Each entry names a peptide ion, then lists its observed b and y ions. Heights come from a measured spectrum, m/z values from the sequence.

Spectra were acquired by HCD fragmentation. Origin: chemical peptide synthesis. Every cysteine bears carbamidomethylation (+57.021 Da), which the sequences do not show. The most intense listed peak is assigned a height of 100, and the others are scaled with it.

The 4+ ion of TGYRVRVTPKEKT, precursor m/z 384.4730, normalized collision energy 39
'120.0655','76' = y(1)
'159.0764','23' = b(2)
'248.1605','44' = y(2)
'311.8470','5' = b(8)^3
'353.2170','7' = y(9)^3
'367.2088','100' = b(6)^2
'377.2031','32' = y(3)
'416.7430','69' = b(7)^2
'429.9105','10' = b(11)^3
'467.2669','68' = b(8)^2
'472.6088','8' = b(12)^3
'478.2408','15' = b(4)
'478.6123','9' = y(12)^3
'505.2980','16' = y(4)
'529.3218','93' = y(9)^2
'579.8408','99' = b(10)^2
'602.3508','30' = y(5)
'644.3621','12' = b(11)^2

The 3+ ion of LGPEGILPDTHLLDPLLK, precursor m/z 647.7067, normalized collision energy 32
'147.1128','32' = y(1)
'171.1128','27' = b(2)
'260.1969','16' = y(2)
'268.1656','17' = b(3)
'397.2082','20' = b(4)
'454.2296','13' = b(5)
'470.3337','100' = y(4)
'474.7975','8' = y(8)^2
'525.3213','34' = y(9)^2
'567.3137','15' = b(6)
'631.3611','67' = y(11)^2
'687.9032','45' = y(12)^2
'698.4447','16' = y(6)
'736.3932','10' = b(14)^2
'744.4453','9' = y(13)^2
'772.9560','48' = y(14)^2
'837.4772','21' = y(15)^2
'886.0037','8' = y(16)^2
'914.5144','9' = y(17)^2
'948.5877','7' = y(8)
'1261.7151','27' = y(11)

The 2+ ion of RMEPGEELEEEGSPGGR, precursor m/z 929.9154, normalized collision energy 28
'175.1190','7' = y(1)
'232.1404','7' = y(2)
'386.2146','22' = y(4)
'417.1915','100' = b(3)
'530.2681','64' = y(6)
'659.3107','32' = y(7)
'700.3083','27' = b(6)
'721.8234','9' = y(14)^2
'788.3533','25' = y(8)
'829.3509','30' = b(7)
'1030.4800','24' = y(10)
'1071.4775','33' = b(9)
'1159.5226','12' = y(11)
'1200.5201','24' = b(10)
'1329.5627','34' = b(11)
'1442.6394','65' = y(14)
'1473.6162','30' = b(13)

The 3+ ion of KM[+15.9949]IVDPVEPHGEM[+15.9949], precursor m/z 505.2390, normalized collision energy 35
'166.0532','29' = y(1)
'195.1145','2' = b(3)^2
'244.6487','1' = b(4)^2
'276.1376','7' = b(2)
'293.6181','2' = y(5)^2
'295.0958','3' = y(2)
'302.1622','7' = b(5)^2
'350.6885','10' = b(6)^2
'352.1173','8' = y(3)
'389.2217','12' = b(3)
'400.2227','1' = b(7)^2
'456.2000','10' = y(8)^2
'488.2901','21' = b(4)
'489.1762','41' = y(4)
'586.2290','45' = y(5)
'603.3171','100' = b(5)
'610.3106','3' = b(11)^2
'674.8319','2' = b(12)^2
'700.3698','23' = b(6)
'715.2715','18' = y(6)
'799.4382','6' = b(7)
'814.3400','5' = y(7)
'911.3928','2' = y(8)

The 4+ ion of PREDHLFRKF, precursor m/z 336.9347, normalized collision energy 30
'127.5842','2' = b(2)^2
'166.0863','25' = y(1)
'192.1055','3' = b(3)^2
'212.4347','7' = b(5)^3
'249.6190','34' = b(4)^2
'254.1611','39' = b(2)
'283.1694','16' = y(6)^3
'294.1812','7' = y(2)
'299.1790','13' = y(4)^2
'318.1484','45' = b(5)^2
'321.5117','6' = y(7)^3
'351.1859','24' = b(8)^3
'355.7210','27' = y(5)^2
'374.6905','7' = b(6)^2
'383.2037','15' = b(3)
'393.8842','21' = b(9)^3
'416.5596','17' = y(9)^3
'424.2505','22' = y(6)^2
'448.2247','4' = b(7)^2
'450.2823','48' = y(3)
'481.7640','3' = y(7)^2
'498.2307','100' = b(4)
'526.2752','6' = b(8)^2
'597.3508','79' = y(4)
'635.2896','37' = b(5)
'710.4348','30' = y(5)
'748.3737','2' = b(6)

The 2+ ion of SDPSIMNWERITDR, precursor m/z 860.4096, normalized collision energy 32
'175.1190','7' = y(1)
'290.1459','1' = y(2)
'300.1190','1' = b(3)
'387.1510','1' = b(4)
'391.1936','1' = y(3)
'488.2540','1' = y(7)^2
'500.2351','1' = b(5)
'504.2776','1' = y(4)
'545.2755','1' = y(8)^2
'610.7957','1' = y(9)^2
'631.2756','1' = b(6)
'660.3787','1' = y(5)
'667.3377','1' = y(10)^2
'710.8537','1' = y(11)^2
'759.3801','100' = y(12)^2
'1216.5415','1' = b(10)
'1545.7002','2' = b(13)

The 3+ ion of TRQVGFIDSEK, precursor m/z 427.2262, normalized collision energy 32
'147.1128','27' = y(1)
'193.6110','6' = b(3)^2
'258.1561','20' = b(2)
'271.6559','2' = b(5)^2
'276.1554','11' = y(2)
'296.1529','2' = y(5)^2
'363.1874','44' = y(3)
'369.6871','1' = y(6)^2
'386.2146','54' = b(3)
'478.2144','100' = y(4)
'485.2831','12' = b(4)
'542.3045','78' = b(5)
'591.2985','59' = y(5)
'689.3729','58' = b(6)
'738.3668','19' = y(6)
'795.3883','18' = y(7)

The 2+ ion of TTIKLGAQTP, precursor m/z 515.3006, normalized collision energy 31
'116.0706','100' = y(1)
'203.1026','30' = b(2)
'217.1183','31' = y(2)
'407.2451','8' = b(8)^2
'457.7689','7' = b(9)^2
'557.3657','10' = b(5)
'614.3872','5' = b(6)
'685.4243','9' = b(7)
'714.4145','8' = y(7)
'813.4828','29' = b(8)
'827.4985','13' = y(8)
'914.5306','15' = b(9)

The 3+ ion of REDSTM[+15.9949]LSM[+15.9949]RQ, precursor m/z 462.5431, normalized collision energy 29
'147.0764','7' = y(1)
'269.1261','7' = y(4)^2
'286.1510','2' = b(2)
'295.1324','1' = b(5)^2
'303.1775','9' = y(2)
'325.6682','7' = y(5)^2
'368.6501','5' = b(6)^2
'399.1859','8' = y(6)^2
'401.1779','17' = b(3)
'449.7097','1' = y(7)^2
'450.2129','29' = y(3)
'468.7082','3' = b(8)^2
'488.2100','18' = b(4)
'537.2449','100' = y(4)
'589.2576','53' = b(5)
'620.2764','2' = b(10)^2
'650.3290','62' = y(5)
'736.2930','54' = b(6)
'797.3644','8' = y(6)
'849.3771','4' = b(7)

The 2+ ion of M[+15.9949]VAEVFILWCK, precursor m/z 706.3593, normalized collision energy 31
'147.1128','15' = y(1)
'247.1111','81' = b(2)
'307.1435','65' = y(2)
'318.1482','55' = b(3)
'447.1908','27' = b(4)
'493.2228','77' = y(3)
'546.2592','11' = b(5)
'606.3068','57' = y(4)
'693.3276','4' = b(6)
'719.3909','27' = y(5)
'866.4593','70' = y(6)
'965.5277','40' = y(7)
'1094.5703','51' = y(8)
'1165.6074','100' = y(9)
'1264.6759','5' = y(10)

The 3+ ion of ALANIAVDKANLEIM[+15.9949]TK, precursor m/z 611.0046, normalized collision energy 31
'147.1128','7' = y(1)
'185.1284','92' = b(2)
'248.1605','14' = y(2)
'256.1656','22' = b(3)
'370.2085','40' = b(4)
'375.7069','1' = y(6)^2
'395.1959','16' = y(3)
'432.7284','1' = y(7)^2
'483.2926','13' = b(5)
'508.2799','16' = y(4)
'532.2944','14' = y(9)^2
'541.3036','1' = b(11)^2
'554.3297','2' = b(6)
'589.8079','21' = y(10)^2
'637.3225','14' = y(5)
'639.3421','29' = y(11)^2
'653.3981','1' = b(7)
'674.8607','100' = y(12)^2
'731.4027','21' = y(13)^2
'750.4066','6' = y(6)
'768.4250','1' = b(8)
'788.4242','27' = y(14)^2
'823.9427','47' = y(15)^2
'864.4495','12' = y(7)
'880.4847','2' = y(16)^2
'935.4866','15' = y(8)
'967.5571','1' = b(10)
'1063.5817','4' = y(9)
'1081.6000','1' = b(11)
'1178.6085','9' = y(10)
'1277.6770','4' = y(11)
'1348.7141','3' = y(12)

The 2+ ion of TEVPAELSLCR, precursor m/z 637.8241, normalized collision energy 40
'175.1190','58' = y(1)
'231.0975','100' = b(2)
'330.1660','4' = b(3)
'335.1496','6' = y(2)
'448.2337','5' = y(3)
'473.2448','13' = y(8)^2
'498.2558','6' = b(5)
'535.2657','17' = y(4)
'648.3497','26' = y(5)
'777.3923','23' = y(6)
'848.4294','25' = y(7)
'945.4822','67' = y(8)
'1044.5507','7' = y(9)

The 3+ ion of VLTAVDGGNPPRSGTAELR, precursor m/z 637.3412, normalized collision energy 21
'213.1598','19' = b(2)
'288.2030','5' = y(2)
'314.2074','9' = b(3)
'385.2445','8' = b(4)
'484.3130','12' = b(5)
'542.2989','10' = y(10)^2
'627.8311','18' = y(12)^2
'656.3419','29' = y(13)^2
'711.8704','5' = b(15)^2
'713.8553','77' = y(14)^2
'763.3895','50' = y(15)^2
'798.9081','32' = y(16)^2
'849.4319','100' = y(17)^2